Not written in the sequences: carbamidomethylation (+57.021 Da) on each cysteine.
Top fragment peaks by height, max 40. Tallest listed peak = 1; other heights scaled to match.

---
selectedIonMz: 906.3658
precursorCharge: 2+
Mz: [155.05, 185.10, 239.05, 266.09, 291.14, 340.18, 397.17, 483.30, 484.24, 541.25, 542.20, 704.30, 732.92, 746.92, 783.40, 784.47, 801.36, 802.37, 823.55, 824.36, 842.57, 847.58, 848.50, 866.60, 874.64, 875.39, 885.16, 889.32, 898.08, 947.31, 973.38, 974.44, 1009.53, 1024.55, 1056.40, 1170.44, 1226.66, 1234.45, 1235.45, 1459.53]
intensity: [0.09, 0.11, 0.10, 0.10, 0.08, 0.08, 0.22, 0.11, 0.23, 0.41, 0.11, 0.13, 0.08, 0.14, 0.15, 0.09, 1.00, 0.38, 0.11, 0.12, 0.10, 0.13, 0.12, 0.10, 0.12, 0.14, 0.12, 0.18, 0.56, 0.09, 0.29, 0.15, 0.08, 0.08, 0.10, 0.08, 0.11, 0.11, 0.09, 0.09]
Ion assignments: 155.05 y1, 340.18 y3, 397.17 y4, 484.24 y5, 541.25 y6, 704.30 y7, 801.36 y8, 973.38 y10, 1234.45 y12, 266.09 y2-NH3, 783.40 y8-H2O, 542.20 y6 isotope, 784.47 y8-H2O isotope, 802.37 y8 isotope, 974.44 y10 isotope, 1235.45 y12 isotope
Top candidate: MGGGGAM(ox)NM(ox)GDPYGSGGQK(+8) (confidence 0.70); alternatively M(ox)GGGGAMNM(ox)GDPYGSGGQK(+8) (confidence 0.20); alternatively M(ox)GGGGAM(ox)NMGDPYGSGGQK(+8) (confidence 0.10)
The peaks do not settle the modification site.
From protein: Splicing factor, proline- and glutamine-rich (SFPQ, P23246)

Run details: The sample originates from Homo sapiens. Mass spectrometer used: Orbitrap Fusion. Low-resolution MS/MS; allow 0.5 m/z on fragment masses.